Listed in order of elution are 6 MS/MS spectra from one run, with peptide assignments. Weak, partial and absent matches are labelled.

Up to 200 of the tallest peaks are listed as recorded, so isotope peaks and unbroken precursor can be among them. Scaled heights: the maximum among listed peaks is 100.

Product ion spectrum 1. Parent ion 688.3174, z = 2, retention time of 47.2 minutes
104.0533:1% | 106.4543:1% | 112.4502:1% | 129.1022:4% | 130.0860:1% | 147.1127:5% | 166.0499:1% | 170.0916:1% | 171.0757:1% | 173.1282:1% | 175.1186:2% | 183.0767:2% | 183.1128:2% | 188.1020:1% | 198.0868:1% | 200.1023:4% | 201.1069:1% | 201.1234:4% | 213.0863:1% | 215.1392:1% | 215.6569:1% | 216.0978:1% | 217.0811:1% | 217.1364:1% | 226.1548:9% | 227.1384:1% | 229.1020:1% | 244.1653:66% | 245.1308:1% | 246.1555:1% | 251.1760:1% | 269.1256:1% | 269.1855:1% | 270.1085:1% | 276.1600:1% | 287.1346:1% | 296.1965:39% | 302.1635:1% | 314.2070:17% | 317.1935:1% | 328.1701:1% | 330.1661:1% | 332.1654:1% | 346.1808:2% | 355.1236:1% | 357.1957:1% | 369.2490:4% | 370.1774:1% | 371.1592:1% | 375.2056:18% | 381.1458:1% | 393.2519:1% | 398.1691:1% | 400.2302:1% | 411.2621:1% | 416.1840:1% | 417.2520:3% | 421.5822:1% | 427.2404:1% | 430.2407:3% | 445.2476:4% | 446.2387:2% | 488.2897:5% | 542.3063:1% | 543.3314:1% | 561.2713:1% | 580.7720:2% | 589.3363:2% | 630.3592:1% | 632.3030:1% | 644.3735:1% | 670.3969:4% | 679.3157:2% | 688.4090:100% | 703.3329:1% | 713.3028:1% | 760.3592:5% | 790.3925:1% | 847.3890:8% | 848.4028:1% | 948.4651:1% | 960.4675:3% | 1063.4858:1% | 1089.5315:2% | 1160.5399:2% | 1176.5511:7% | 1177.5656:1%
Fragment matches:
y1+ +R	175.1186
y2+ +A	246.1555
y4+ +PS	430.2407
y5+ +L	543.3314
y6+ +S	630.3592
y7+ +C[+57.0215]	790.3925
y9+ +GT	948.4651
y10+ +D	1063.4858
y11+ +P	1160.5399
y11++	580.7720
b2+ +QS	216.0978
b2-H2O+	198.0868
a2+	188.1020
precursor-H2O++	679.3157
Candidate: QSPDGTC[+57.0215]SLPSAR
ID confidence: high

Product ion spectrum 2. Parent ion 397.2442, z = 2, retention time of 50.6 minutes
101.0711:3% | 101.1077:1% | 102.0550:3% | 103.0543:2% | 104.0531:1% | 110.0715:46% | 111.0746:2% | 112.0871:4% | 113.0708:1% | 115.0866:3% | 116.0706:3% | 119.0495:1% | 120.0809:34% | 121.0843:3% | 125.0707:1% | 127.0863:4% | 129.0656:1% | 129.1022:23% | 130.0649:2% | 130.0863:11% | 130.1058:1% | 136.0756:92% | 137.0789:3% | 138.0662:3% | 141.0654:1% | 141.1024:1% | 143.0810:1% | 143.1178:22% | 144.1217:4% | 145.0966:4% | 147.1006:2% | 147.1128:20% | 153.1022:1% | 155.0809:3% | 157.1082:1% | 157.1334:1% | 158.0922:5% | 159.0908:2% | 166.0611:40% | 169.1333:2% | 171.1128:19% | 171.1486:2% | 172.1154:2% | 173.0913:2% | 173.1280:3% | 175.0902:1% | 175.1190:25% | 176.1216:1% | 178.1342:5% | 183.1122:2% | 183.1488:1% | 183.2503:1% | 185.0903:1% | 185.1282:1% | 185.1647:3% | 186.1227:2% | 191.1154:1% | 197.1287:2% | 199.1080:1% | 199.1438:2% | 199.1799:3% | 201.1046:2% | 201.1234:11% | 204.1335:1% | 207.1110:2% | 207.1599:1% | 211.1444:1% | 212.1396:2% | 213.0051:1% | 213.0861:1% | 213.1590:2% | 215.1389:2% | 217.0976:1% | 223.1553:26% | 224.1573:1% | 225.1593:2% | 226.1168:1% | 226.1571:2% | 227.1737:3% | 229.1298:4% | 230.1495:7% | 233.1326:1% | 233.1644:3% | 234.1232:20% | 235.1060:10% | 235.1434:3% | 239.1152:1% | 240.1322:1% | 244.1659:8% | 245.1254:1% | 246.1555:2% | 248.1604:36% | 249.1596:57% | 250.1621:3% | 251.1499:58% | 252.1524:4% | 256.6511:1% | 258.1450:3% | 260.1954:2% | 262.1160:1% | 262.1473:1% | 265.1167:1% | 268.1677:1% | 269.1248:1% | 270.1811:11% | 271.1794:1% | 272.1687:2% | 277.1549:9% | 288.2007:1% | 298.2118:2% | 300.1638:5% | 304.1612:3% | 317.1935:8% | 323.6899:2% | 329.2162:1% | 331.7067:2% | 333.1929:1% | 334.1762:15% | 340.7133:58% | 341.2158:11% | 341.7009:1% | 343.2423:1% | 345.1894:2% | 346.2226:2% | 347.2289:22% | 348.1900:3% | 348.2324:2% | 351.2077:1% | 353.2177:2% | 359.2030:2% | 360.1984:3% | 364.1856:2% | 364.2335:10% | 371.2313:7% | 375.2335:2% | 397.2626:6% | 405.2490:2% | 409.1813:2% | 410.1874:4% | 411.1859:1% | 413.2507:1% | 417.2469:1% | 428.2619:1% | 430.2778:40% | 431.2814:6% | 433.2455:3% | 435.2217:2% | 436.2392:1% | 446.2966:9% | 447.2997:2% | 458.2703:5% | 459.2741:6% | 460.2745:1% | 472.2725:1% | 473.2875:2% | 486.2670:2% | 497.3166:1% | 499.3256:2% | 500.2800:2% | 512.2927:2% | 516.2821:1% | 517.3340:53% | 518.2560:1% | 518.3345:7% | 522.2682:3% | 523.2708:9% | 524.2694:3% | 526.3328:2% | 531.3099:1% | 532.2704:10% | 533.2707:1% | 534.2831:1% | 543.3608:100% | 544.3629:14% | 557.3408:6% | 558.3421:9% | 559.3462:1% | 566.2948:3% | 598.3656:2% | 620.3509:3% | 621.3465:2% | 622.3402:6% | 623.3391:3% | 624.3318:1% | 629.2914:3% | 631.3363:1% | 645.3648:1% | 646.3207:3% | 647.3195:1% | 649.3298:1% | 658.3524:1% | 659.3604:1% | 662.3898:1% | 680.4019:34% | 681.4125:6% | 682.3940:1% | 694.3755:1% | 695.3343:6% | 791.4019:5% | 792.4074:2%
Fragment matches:
y1+ +K	147.1128
y2+ +T	248.1604
y3+ +V	347.2289
y4+ +V	446.2966
y5+ +A	517.3340
y6+ +Y	680.4019
b2+ +LY	277.1549
b3+ +A	348.1900
y1-H2O+	129.1022
y1-NH3+	130.0863
y2-H2O+	230.1495
y3-H2O+	329.2162
y4-NH3++	215.1389
y5-H2O+	499.3256
y6-H2O+	662.3898
a2+	249.1596
AVV internal	270.1811
YAV internal	334.1762
AVVT internal	371.2313
YAVV internal	433.2455
immonium K	101.1077
immonium Y	136.0756
y1-H2O+ isotope	130.1058
immonium Y isotope	137.0789
a2+ isotope	250.1621
y3+ isotope	348.2324
y4+ isotope	447.2997
y5+ isotope	518.3345
Candidate: LYAVVTK
ID confidence: very high
Another precursor seems to contribute: IHLLAAR, charge 2, m/z 397.26; its peaks: y1+ 175.1190, y2+ 246.1555, b2+ 251.1499, y3+ 317.1935, b3+ 364.2335, y4+ 430.2778, y5+ 543.3608

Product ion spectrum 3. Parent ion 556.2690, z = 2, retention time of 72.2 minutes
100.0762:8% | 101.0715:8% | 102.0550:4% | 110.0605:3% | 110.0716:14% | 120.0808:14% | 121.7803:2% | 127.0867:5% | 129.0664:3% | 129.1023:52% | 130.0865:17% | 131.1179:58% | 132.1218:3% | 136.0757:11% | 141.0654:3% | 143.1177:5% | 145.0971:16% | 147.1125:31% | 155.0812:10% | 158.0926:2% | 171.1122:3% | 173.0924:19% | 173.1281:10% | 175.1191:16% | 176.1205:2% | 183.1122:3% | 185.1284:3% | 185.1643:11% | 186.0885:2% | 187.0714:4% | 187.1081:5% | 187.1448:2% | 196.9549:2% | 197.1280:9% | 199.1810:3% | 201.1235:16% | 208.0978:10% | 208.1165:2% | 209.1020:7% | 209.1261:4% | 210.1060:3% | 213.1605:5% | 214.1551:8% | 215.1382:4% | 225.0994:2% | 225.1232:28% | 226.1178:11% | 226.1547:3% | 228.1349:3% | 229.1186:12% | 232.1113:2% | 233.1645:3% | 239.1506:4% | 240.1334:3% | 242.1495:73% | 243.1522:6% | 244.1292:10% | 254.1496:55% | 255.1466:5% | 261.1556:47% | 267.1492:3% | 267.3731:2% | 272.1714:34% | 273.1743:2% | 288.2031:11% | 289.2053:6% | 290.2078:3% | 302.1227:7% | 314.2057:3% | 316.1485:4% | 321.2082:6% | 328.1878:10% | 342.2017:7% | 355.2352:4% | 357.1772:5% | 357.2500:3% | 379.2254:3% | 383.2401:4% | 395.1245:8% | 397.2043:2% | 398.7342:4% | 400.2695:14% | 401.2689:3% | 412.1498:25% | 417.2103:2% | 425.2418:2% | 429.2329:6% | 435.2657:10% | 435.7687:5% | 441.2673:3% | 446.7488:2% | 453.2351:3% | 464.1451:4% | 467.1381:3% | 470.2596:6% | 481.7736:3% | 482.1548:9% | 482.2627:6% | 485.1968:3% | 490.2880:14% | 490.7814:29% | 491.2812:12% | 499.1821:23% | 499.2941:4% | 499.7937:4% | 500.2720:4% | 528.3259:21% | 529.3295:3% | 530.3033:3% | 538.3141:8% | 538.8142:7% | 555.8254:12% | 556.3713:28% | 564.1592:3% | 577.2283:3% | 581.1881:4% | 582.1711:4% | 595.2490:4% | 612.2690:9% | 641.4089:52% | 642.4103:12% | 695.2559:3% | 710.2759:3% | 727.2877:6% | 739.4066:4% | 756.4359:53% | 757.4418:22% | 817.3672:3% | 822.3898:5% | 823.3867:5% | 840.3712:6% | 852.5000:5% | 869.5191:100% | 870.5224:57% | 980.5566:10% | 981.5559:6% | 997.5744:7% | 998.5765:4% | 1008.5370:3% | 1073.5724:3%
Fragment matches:
y1+ +R	175.1191
y2+ +P	272.1714
b2+ +VT	201.1235
b8+	840.3712
y1-NH3+	158.0926
y2-NH3+	255.1466
b2-H2O+	183.1122
b3-H2O+	254.1496
a2+	173.1281
immonium Q	101.0715
immonium H	110.0716
y1+ isotope	176.1205
y2+ isotope	273.1743
Candidate: VTAQDHGMPR
ID confidence: moderate
Another precursor seems to contribute: LQLDKQPLR, charge 2, m/z 555.84; its peaks: b2+ 242.1495, y2+ 288.2031, b3+ 355.2352, b4+ 470.2596, y5+ 641.4089, y6+ 756.4359, y7+ 869.5191, y8+ 997.5744

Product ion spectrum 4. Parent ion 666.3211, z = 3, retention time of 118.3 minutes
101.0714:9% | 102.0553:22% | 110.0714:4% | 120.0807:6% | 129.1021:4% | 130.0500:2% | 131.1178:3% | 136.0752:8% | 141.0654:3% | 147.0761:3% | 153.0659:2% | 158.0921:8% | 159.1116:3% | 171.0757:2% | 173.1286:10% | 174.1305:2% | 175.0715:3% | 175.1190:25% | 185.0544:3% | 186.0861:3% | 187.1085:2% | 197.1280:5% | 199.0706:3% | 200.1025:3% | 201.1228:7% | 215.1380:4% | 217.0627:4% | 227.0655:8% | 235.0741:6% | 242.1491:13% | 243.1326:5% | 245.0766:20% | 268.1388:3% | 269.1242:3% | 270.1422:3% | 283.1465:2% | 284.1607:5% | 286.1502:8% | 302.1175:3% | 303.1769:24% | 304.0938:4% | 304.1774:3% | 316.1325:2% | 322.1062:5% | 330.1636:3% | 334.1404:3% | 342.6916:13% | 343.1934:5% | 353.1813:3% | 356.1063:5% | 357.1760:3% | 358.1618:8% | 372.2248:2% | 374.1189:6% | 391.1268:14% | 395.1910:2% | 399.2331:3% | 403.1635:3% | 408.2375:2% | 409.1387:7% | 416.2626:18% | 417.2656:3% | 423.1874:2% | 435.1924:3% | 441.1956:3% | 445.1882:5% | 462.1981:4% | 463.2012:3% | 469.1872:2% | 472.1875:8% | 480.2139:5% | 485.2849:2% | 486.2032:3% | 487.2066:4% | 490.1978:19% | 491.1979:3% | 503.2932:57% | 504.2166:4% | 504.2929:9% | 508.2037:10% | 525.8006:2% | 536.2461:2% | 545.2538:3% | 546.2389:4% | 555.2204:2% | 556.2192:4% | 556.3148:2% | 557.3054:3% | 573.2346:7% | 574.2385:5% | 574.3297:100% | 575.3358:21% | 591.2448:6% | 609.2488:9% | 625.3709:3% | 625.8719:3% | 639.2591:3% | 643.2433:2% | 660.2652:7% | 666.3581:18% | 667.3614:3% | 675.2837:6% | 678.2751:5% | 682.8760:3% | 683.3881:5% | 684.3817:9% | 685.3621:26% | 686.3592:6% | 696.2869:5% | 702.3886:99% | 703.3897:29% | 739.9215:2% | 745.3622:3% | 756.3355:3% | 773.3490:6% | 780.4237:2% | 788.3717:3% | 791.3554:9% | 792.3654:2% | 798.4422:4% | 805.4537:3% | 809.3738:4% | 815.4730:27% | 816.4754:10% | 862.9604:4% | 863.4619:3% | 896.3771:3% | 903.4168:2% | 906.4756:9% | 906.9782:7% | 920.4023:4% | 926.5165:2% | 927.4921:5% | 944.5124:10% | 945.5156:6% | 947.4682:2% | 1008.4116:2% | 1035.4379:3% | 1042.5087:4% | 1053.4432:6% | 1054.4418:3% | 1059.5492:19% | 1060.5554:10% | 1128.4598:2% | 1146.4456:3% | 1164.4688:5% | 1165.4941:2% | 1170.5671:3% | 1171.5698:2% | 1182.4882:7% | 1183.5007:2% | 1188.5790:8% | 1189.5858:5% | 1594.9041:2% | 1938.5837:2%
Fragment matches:
y1+ +R	175.1190
y2+ +Q	303.1769
y3+ +I	416.2626
y4+ +S	503.2932
y5+ +A	574.3297
y6+ +Q	702.3886
y7+ +L	815.4730
y7++	408.2375
y8+ +E	944.5124
y9+ +D	1059.5492
y10+ +E	1188.5790
b2+ +SS	175.0715
b3+ +M[+15.9949]	322.1062
b4+ +S	409.1387
b5+ +V	508.2037
b6+ +T	609.2488
b7+ +S	696.2869
b8+ +L	809.3738
b10+ +ED	1053.4432
b11+ +E	1182.4882
y1-NH3+	158.0921
y2-NH3+	286.1502
y3-NH3+	399.2331
y4-H2O+	485.2849
y5-H2O+	556.3148
y5-NH3+	557.3054
y6-H2O+	684.3817
y6-NH3+	685.3621
y6-H2O++	342.6916
y7-NH3+	798.4422
y8-H2O+	926.5165
y8-NH3+	927.4921
y9-NH3+	1042.5087
y10-H2O+	1170.5671
b3-H2O+	304.0938
b4-H2O+	391.1268
b5-H2O+	490.1978
b6-CH4SO+	545.2538
b6-H2O+	591.2448
b7-H2O+	678.2751
b8-H2O+	791.3554
b9-H2O+	920.4023
b10-H2O+	1035.4379
b11-H2O+	1164.4688
a2+	147.0761
a5+	480.2139
SV-CO internal	159.1116
VT-CO internal	173.1286
SV internal	187.1085
QA internal	200.1025
VT internal	201.1228
LE-CO internal	215.1380
SM[+15.9949]-H2O internal	217.0627
ED-H2O internal	227.0655
SM[+15.9949] internal	235.0741
LQ internal	242.1491
LE internal	243.1326
ED internal	245.0766
M[+15.9949]SV-H2O internal	316.1325
SLE internal	330.1636
M[+15.9949]SV internal	334.1404
EDE-H2O internal	356.1063
LED internal	358.1618
EDE internal	374.1189
M[+15.9949]SVT internal	435.1924
LEDE internal	487.2066
immonium Q	101.0714
immonium E	102.0553
VT-CO internal isotope	174.1305
y2+ isotope	304.1774
y6-H2O++ isotope	343.1934
y3+ isotope	417.2656
b5-H2O+ isotope	491.1979
y4+ isotope	504.2929
y5+ isotope	575.3358
y6-NH3+ isotope	686.3592
y6+ isotope	703.3897
b8-H2O+ isotope	792.3654
y7+ isotope	816.4754
y8+ isotope	945.5156
b10+ isotope	1054.4418
y9+ isotope	1060.5554
y10-H2O+ isotope	1171.5698
b11+ isotope	1183.5007
y10+ isotope	1189.5858
Candidate: SSM[+15.9949]SVTSLEDELQASIQR
ID confidence: very high

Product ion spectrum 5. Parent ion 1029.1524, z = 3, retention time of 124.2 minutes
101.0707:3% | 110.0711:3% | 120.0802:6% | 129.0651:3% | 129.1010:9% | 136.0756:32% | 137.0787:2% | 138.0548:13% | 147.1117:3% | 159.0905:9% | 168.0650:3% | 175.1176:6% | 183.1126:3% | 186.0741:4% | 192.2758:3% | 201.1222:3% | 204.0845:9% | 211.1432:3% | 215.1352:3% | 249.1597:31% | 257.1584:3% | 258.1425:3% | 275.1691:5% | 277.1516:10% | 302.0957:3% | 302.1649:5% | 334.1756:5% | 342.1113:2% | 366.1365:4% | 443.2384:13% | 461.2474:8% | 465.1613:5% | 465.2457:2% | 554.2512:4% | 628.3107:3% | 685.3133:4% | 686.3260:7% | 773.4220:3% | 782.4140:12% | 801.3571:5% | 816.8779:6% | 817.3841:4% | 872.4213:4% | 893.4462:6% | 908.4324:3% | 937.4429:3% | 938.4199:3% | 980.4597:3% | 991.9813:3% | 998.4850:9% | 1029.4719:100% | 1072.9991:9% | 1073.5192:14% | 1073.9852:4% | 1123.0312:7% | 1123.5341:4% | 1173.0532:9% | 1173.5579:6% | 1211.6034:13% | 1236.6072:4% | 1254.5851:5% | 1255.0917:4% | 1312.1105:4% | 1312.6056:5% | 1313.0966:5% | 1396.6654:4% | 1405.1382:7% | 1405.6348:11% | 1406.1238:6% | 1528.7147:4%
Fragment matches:
y1+ +K	147.1117
y2+ +Q	275.1691
y3+ +W	461.2474
y6+ +QAL	773.4220
y10+	1236.6072
y11+ +C[+57.0215]	1396.6654
y14++ +SFL	872.4213
y17++ +YTH	1072.9991
y19++ +TV	1173.0532
y20++ +Y	1254.5851
y21++ +D	1312.1105
y23++ +GE	1405.1382
b2+ +LY	277.1516
b3+ +G	334.1756
y1-H2O+	129.1010
y2-H2O+	257.1584
y2-NH3+	258.1425
y3-H2O+	443.2384
a2+	249.1597
TV-H2O internal	183.1126
TV internal	201.1222
GED internal	302.0957
YGED internal	465.1613
immonium Q	101.0707
immonium H	110.0711
immonium F	120.0802
immonium Y	136.0756
immonium W	159.0905
immonium Y isotope	137.0787
y19++ isotope	1173.5579
y20++ isotope	1255.0917
y21++ isotope	1312.6056
y21++ 2nd isotope	1313.0966
y23++ isotope	1405.6348
Candidate: LYGEDYTVYTHSFLC[+57.0215]YGKDQALWQK
ID confidence: very high

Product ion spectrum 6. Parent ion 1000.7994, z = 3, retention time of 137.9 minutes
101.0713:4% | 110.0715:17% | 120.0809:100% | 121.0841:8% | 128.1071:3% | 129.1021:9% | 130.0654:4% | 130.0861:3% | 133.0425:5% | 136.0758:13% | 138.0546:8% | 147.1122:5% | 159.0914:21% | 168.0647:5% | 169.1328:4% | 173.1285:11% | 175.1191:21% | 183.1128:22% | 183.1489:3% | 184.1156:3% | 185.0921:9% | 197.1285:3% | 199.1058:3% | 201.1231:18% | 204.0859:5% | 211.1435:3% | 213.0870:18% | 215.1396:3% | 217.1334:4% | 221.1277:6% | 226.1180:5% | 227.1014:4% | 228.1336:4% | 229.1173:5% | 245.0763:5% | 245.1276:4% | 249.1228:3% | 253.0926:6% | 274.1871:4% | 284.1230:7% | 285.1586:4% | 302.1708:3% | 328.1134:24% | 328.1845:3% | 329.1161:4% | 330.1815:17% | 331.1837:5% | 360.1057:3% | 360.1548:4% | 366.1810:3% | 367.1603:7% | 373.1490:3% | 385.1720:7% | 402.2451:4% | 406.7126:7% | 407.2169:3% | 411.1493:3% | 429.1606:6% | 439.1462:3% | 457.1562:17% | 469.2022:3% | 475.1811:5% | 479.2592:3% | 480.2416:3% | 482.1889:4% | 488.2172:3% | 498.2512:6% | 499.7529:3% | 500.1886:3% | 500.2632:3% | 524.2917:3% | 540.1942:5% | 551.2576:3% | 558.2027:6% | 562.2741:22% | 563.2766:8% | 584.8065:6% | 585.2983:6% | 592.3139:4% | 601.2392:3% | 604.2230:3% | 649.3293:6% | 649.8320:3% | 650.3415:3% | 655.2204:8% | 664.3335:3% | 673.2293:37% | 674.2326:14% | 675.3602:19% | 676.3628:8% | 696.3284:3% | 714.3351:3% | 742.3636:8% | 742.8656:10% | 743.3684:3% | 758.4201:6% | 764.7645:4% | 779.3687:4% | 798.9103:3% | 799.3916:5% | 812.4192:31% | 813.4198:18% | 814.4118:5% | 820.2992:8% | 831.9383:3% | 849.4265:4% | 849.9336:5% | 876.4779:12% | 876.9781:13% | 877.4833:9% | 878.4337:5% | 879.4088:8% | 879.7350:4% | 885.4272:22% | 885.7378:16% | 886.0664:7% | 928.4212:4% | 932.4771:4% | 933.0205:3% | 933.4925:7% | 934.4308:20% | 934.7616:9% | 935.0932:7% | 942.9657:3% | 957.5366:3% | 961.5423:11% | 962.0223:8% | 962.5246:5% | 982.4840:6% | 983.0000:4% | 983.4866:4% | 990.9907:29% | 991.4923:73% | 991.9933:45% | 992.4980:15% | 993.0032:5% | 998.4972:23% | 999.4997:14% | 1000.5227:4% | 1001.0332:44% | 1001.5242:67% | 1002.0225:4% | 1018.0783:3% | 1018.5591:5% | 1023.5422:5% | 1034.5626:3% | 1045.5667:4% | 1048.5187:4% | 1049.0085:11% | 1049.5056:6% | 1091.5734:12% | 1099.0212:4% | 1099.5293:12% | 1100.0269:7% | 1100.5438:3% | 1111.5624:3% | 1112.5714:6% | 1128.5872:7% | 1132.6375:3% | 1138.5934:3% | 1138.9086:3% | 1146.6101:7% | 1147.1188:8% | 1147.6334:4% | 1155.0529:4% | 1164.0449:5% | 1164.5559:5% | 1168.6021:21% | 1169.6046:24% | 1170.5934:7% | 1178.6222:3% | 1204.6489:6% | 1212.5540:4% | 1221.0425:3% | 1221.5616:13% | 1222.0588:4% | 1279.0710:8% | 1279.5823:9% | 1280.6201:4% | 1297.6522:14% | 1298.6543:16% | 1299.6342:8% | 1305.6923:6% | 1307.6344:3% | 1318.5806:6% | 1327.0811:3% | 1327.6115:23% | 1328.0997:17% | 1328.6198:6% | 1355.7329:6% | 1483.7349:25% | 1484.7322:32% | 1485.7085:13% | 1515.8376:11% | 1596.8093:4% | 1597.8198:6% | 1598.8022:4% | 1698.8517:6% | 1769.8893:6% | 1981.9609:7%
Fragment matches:
y1+ +R	175.1191
y2+ +V	274.1871
y3+ +Q	402.2451
y4+ +C[+57.0215]	562.2741
y5+ +I	675.3602
y6+ +H	812.4192
y6++	406.7126
y7+ +W	998.4972
y7++	499.7529
y9+ +GL	1168.6021
y9++	584.8065
y10+ +E	1297.6522
y10++	649.3293
y11+ +W	1483.7349
y11++	742.3636
y12+ +I	1596.8093
y12++	798.9103
y13++ +T	849.4265
y16++ +PDA	990.9907
y18++ +TD	1099.0212
b2+ +VT	201.1231
y10-NH3+	1280.6201
y16-NH3++	982.4840
y20-NH3++	1212.5540
y22-NH3++	1318.5806
b2-H2O+	183.1128
b3-H2O+	330.1815
a2+	173.1285
PDA internal	284.1230
PDD internal	328.1134
DDE internal	360.1057
FPD internal	360.1548
WEG internal	373.1490
PDAT internal	385.1720
TDPD internal	429.1606
PDDE internal	457.1562
FPDD internal	475.1811
PDDET internal	558.2027
PDDETD internal	673.2293
immonium Q	101.0713
immonium H	110.0715
immonium F	120.0809
immonium C(cam)	133.0425
immonium W	159.0914
immonium F isotope	121.0841
b2-H2O+ isotope	184.1156
PDD internal isotope	329.1161
b3-H2O+ isotope	331.1837
y6++ isotope	407.2169
y4+ isotope	563.2766
y10++ isotope	649.8320
PDDETD internal isotope	674.2326
y5+ isotope	676.3628
y11++ isotope	742.8656
y11++ 2nd isotope	743.3684
y6+ isotope	813.4198
y13++ isotope	849.9336
y7+ isotope	999.4997
y9+ isotope	1169.6046
y10+ isotope	1298.6543
y11+ isotope	1484.7322
y12+ isotope	1597.8198
Candidate: VTFPDDETDPDATIWEGLWHIC[+57.0215]QVR
ID confidence: very high

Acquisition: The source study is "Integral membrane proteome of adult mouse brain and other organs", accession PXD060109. The sample material stems from Mus musculus. Recorded for this sample: genotype: wild type; material: spleen; extract: integral membrane fraction (carbonate-extracted); time: adult. The protease here was trypsin.